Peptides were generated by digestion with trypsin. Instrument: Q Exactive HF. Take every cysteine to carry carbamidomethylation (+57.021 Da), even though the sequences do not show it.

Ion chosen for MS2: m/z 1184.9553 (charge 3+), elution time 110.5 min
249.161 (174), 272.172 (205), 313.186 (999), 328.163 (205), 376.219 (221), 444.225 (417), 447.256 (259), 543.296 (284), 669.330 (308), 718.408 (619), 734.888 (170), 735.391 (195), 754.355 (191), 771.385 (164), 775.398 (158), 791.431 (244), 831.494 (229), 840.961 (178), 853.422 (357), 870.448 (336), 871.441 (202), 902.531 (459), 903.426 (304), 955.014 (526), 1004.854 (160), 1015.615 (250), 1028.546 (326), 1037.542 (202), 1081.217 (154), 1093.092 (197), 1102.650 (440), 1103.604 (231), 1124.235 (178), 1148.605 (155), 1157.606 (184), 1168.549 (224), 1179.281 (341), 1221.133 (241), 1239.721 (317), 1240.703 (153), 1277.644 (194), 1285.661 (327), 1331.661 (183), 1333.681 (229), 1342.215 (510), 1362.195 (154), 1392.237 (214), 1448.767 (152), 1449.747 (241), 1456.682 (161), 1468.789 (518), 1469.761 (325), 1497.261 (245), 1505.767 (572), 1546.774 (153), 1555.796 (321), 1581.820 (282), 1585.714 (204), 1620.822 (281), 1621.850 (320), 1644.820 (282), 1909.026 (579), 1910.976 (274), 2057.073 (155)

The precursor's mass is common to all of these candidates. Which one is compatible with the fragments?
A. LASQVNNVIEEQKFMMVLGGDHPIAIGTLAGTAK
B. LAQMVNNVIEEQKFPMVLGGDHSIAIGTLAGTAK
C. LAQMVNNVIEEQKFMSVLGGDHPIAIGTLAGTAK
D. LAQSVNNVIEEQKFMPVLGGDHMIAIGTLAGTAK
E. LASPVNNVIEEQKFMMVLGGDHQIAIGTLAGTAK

It's B: LAQMVNNVIEEQKFPMVLGGDHSIAIGTLAGTAK. Matched b and y ions stand at 7 for A, 29 for B, 22 for C, 9 for D and 7 for E.

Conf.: 99%
What each peak is:
- 313.186: b3
- 328.163: internal-VNN
- 376.219: y4
- 444.225: b4
- 447.256: y5
- 543.296: b5
- 718.408: y8
- 734.888: y16++
- 735.391: y16++ 13C
- 754.355: b7-NH3
- 771.385: b7
- 791.431: y17++
- 831.494: y9
- 840.961: y18++
- 853.422: b8-NH3
- 870.448: b8
- 871.441: b15++
- 902.531: y10
- 955.014: y20++
- 1015.615: y11
- 1028.546: y21++
- 1102.650: y12
- 1179.281: prec-NH3+++
- 1221.133: y24++
- 1239.721: y13
- 1285.661: y25++
- 1333.681: y26-NH3++
- 1342.215: y26++
- 1448.767: y28++
- 1468.789: y16
- 1497.261: b28++
- 1505.767: y29++
- 1620.822: y31++
- 1644.820: b14
- 1909.026: y20